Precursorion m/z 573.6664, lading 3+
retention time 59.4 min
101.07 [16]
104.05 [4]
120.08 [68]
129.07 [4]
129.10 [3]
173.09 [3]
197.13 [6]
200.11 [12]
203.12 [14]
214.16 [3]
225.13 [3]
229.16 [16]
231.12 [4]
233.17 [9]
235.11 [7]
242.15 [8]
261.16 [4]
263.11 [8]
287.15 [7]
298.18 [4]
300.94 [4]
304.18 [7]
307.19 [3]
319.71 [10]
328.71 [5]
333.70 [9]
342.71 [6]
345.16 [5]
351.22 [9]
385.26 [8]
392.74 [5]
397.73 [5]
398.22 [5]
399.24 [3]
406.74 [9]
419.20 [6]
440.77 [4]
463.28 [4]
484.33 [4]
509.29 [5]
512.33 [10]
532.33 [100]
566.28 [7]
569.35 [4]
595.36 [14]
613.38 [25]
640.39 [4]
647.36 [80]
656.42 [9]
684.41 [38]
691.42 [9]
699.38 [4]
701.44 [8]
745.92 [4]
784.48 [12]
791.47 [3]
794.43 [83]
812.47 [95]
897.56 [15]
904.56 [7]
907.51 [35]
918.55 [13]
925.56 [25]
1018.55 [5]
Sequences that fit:
1. IREITAQLFDFRPL	99%
Mods: none
Share of listed intensity explained: 83%
Precursor neutral mass: 1717.977 Da
Peptide ends: one end was not made by the enzyme
Residues whose order the peaks leave open: I1-E3, P13-L14
Peak assignments: y2 = 229.16 | y3 = 385.26 | y4 = 532.33 | y5 = 647.36 | y6 = 794.43 | y7 = 907.51 | b3 = 399.24 | b4 = 512.33 | b5 = 613.38 | b5++ = 307.19 | b6 = 684.41 | b6++ = 342.71 | b7 = 812.47 | b7++ = 406.74 | b8 = 925.56 | b8++ = 463.28 | b12++ = 745.92 | y8-NH3 = 1018.55 | y8-H2O++ = 509.29 | b5-H2O = 595.36 | b5-H2O++ = 298.18 | b6-H2O++ = 333.70 | a4 = 484.33 | a6 = 656.42 | a7 = 784.48 | a8 = 897.56 | internal TA = 173.09 | internal AQ = 200.11 | internal QL-CO = 214.16 | internal LF-CO = 233.17 | internal FD-CO = 235.11 | internal QL = 242.15 | internal LF = 261.16 | internal FD = 263.11 | internal FR = 304.18 | internal FDFR = 566.28 | Q immonium = 101.07 | F immonium = 120.08

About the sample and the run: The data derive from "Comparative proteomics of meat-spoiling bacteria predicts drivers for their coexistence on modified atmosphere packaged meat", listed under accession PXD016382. Recorded for this sample: material: bacterial cells; medium: meat simulation medium; time: exponential growth phase. Digestion enzyme: trypsin. Fragmentation was carried out by HCD, with Q Exactive HF-X as the instrument.